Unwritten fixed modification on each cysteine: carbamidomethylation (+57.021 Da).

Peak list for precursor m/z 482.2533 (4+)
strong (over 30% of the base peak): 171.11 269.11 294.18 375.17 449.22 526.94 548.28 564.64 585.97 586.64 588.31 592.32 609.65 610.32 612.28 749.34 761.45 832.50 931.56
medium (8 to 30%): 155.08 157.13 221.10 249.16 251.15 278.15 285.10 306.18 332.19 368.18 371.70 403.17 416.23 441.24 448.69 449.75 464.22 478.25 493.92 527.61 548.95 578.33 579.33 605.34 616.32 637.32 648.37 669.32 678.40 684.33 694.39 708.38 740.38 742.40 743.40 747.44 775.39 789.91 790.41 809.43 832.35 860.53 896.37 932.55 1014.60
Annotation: 278.15: y2 +MK; 449.22: y4 +GN; 612.28: y5 +Y; 749.34: y6 +H; 375.17: y6++; 896.37: y7 +M(+15.99); 448.69: y7++; 669.32: y12++; 740.38: y13++ +K(+14.02); 493.92: y13+++; 548.28: y14+++ +Y; 585.97: y15+++ +I; 609.65: y16+++ +A; 171.11: b2 +VA; 860.53: b8; 931.56: b9 +A; 637.32: y12-CH4SO++; 708.38: y13-CH4SO++
Putative peptide: VAIYK(+14.02)LTGAVM(+15.99)HYGNMK, probability 85%; alternatively something else, probability 15%
Elemental formula: C87H140N22O23S2 | Calculated mass: 1924.9903 Da | Cleavages seen: 12 of 16 | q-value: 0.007 | Protein: Myosin-4 (Myh4, Q5SX39) | Protein positions: 350-366 | Protein's organism: Mus musculus

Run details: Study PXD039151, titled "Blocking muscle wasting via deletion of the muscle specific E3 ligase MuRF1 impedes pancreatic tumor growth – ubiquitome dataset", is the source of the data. Species of origin: Mus musculus. Recorded for this sample: material: tibialis anterior muscle (pooled); extract: diGly (K-ε-GG) ubiquitin remnant peptide enrichment. Digestion was done with trypsin. For these measurements the instrument was Orbitrap Fusion Lumos and fragmentation was done by HCD.